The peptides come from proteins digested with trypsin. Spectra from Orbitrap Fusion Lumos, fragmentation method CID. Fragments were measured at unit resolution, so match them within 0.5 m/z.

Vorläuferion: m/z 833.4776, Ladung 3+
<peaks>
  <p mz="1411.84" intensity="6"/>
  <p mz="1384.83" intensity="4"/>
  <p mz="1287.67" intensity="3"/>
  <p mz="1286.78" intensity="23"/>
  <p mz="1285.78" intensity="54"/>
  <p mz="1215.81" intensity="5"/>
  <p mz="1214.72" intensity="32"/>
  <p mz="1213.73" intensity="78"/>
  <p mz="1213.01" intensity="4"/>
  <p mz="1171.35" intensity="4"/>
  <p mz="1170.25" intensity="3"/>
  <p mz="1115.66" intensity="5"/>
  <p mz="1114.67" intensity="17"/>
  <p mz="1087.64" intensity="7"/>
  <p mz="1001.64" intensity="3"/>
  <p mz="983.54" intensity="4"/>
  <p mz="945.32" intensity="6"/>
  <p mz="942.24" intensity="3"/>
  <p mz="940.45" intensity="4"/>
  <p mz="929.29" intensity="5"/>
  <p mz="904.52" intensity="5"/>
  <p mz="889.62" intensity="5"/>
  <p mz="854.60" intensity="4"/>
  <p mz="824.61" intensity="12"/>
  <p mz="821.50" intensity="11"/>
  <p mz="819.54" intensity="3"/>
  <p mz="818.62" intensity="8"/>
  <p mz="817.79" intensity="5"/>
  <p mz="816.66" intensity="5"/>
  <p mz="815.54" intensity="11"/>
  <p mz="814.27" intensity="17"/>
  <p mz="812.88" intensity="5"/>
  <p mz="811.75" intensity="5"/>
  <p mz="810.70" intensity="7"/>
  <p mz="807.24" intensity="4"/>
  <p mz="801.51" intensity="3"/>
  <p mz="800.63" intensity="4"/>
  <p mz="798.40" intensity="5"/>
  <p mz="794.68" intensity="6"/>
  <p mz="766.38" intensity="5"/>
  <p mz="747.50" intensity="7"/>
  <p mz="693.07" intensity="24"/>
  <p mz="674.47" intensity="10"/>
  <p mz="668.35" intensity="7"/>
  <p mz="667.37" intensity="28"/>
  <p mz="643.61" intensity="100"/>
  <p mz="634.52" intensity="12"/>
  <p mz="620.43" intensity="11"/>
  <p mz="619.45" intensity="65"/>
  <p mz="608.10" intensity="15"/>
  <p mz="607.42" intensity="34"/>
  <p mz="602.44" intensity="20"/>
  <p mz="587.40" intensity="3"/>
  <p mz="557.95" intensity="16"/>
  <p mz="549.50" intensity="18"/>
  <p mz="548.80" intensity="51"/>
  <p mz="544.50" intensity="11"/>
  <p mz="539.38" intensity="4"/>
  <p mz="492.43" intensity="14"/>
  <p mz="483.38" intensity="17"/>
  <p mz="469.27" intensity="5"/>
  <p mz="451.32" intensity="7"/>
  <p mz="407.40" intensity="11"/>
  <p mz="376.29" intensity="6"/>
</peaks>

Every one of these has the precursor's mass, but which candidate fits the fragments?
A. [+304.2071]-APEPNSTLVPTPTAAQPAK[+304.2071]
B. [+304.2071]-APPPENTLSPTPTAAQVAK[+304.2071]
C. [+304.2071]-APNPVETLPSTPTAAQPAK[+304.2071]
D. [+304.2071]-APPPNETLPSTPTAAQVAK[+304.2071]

[+304.2071]-APEPNSTLVPTPTAAQPAK[+304.2071] (A).

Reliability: confident, 99%
Peak assignments: 376.29 b1 | 407.40 b5^2+ | 451.32 y1 | 544.50 y8^2+ | 557.95 b8^2+ | 602.44 b3 | 607.42 b9^2+ | 619.45 y3 | 620.43 y3 isotope | 634.52 y10-18^2+ | 643.61 y10^2+ | 693.07 y11^2+ | 747.50 y4 | 818.62 y5 | 819.54 y5 isotope | 889.62 y6 | 983.54 b7-18 | 1001.64 b7 | 1087.64 y8 | 1114.67 b8 | 1115.66 b8 isotope | 1213.73 b9 | 1214.72 b9 isotope | 1285.78 y10 | 1286.78 y10 isotope | 1384.83 y11 | 1411.84 b11